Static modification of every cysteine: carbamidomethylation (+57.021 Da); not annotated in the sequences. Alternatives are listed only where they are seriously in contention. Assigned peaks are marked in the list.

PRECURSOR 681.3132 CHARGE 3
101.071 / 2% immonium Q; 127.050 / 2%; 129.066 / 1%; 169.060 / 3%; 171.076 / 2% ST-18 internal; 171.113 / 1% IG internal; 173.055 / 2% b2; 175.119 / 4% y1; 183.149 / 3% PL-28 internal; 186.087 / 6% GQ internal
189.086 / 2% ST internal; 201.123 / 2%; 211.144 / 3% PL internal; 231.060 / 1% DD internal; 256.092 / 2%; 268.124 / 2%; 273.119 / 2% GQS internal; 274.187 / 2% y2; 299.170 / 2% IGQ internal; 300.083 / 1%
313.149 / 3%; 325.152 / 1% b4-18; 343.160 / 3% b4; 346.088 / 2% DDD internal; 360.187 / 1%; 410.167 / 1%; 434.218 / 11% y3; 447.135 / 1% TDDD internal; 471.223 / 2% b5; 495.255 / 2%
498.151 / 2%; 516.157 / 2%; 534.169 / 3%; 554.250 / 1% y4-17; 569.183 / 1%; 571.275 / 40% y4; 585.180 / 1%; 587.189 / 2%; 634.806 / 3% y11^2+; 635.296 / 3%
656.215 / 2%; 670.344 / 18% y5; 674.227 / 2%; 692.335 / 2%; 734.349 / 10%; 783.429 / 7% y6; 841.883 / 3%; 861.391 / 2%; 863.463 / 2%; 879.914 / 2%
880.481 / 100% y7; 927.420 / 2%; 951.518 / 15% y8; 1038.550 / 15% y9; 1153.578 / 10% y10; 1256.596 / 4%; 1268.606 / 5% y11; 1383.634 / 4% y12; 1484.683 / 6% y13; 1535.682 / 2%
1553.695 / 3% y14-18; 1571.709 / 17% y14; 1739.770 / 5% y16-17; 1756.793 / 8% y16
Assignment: GDIGQSTDDDSAPLVHCVR
Certainty: secure, 99%
Competing matches: -
Molecular formula: C82H132N26O33S | Error: +0.3 ppm | Intensity explained: 82% | Bonds covered: 17 of 18 | Measured neutral mass: 2040.918 Da

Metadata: The protein sample was treated with trypsin for digestion. MS/MS acquired on Orbitrap Fusion Lumos.